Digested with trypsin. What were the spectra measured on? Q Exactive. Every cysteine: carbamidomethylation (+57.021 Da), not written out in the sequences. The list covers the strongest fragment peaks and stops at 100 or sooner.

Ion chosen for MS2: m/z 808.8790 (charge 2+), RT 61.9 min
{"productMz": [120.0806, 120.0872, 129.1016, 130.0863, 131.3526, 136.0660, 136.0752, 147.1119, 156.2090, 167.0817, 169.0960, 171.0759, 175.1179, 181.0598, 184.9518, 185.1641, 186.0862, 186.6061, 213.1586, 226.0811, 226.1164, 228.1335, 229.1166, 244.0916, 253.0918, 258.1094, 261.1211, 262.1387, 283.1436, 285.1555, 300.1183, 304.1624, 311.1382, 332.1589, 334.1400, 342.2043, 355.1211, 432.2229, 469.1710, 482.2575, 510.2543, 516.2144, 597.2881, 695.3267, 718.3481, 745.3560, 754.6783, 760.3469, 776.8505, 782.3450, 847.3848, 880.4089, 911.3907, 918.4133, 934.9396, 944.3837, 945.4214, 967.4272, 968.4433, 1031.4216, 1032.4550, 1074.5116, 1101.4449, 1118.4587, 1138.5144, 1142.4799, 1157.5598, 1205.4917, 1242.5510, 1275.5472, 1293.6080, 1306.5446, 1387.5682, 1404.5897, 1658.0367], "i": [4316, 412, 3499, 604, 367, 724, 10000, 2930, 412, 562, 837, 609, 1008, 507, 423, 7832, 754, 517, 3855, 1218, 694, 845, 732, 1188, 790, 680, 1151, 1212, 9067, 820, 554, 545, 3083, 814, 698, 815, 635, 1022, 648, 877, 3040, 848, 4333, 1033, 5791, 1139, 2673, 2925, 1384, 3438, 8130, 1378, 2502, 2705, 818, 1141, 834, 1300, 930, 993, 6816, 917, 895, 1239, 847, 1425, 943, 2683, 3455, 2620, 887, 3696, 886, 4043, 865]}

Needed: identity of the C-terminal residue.
K (lysine).

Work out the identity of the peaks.
120.0806: imm(F), 129.1016: y1-H2O, 130.0863: y1-NH3, 136.0752: imm(Y), 147.1119: y1, 185.1641: a2, 186.0862: NA internal, 213.1586: b2, 226.0811: EN-H2O internal, 229.1166: VE internal, 244.0916: EN internal, 262.1387: y2, 342.2043: b3, 510.2543: y4, 597.2881: y5, 760.3469: y6, 847.3848: y7, 918.4133: y8, 1032.4550: y9, 1275.5472: y11, 1387.5682: y12-NH3, 1404.5897: y12

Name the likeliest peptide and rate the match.
LVENENASYSTFDK
Confidence: 99%
Other contenders: none close
Probable second peptide in the scan: YFTSSSGEEM[+15.9949]TSFK, 2+, precursor 808.84. Ions: 311.1382: b2, 482.2575: y4, 1118.4587: y10, 1205.4917: y11, 1306.5446: y12